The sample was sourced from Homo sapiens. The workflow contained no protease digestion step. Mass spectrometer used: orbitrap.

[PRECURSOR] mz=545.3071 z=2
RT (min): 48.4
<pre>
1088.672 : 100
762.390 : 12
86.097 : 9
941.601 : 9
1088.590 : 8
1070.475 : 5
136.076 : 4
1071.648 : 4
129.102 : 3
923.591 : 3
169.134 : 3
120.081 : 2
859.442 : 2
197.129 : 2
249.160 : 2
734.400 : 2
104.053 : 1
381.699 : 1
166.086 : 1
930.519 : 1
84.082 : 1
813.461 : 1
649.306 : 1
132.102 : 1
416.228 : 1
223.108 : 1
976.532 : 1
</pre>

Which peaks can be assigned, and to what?
132.10 = y1, 813.46 = y7, 976.53 = y8, 762.39 = b6, 381.70 = b6++, 859.44 = b7, 249.16 = a2, 734.40 = a6, 86.10 = imm L/I, 136.08 = imm Y

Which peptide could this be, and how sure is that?
IYNRSQPVL
Probability correct: 99%

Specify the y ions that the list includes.
y1, y7 and y8.

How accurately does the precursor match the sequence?
The theoretical value, m/z 545.3062, yields a relative error of +1.7 ppm.